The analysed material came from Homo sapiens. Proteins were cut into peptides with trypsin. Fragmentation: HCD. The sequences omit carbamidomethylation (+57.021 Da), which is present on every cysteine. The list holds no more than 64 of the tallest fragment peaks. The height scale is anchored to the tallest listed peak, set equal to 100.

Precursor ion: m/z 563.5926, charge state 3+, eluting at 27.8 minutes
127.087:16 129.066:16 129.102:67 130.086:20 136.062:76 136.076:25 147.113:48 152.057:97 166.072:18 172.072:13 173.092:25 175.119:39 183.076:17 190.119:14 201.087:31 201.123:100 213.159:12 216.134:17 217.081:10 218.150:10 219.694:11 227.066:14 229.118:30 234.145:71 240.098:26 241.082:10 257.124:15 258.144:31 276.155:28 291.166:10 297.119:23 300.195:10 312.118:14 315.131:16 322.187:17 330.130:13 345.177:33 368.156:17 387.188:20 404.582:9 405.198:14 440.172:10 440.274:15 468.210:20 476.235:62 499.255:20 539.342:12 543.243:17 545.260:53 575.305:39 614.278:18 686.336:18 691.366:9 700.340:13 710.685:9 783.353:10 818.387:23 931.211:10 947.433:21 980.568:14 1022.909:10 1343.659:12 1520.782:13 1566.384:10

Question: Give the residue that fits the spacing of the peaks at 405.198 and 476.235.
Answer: The residue mass of alanine (A) is 71.037, which matches the gap of 71.037.

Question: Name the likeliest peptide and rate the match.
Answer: DLEQGAQEDQVAEEK - 0.99

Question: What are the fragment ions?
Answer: 201.12 is a2+; 129.10 is y1-H2O+; 476.24 is y4+; 147.11 is y1+; 575.31 is y5+; 258.14 is y2-H2O+; 229.12 is b2+; 276.16 is y2+; 818.39 is y7+; 297.12 is EQG-H2O internal; 947.43 is y8+; 130.09 is y1-NH3+; 468.21 is b4-H2O+; 387.19 is y3-H2O+; 686.34 is y6-NH3+; 614.28 is b6+; 543.24 is b5+; 315.13 is EQG internal; 257.12 is QGA internal; 405.20 is y3+; 312.12 is AEE-H2O internal; 330.13 is AEE internal

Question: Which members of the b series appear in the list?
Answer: b2, b5 and b6.

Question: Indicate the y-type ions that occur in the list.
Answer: y1, y2, y3, y4, y5, y7 and y8.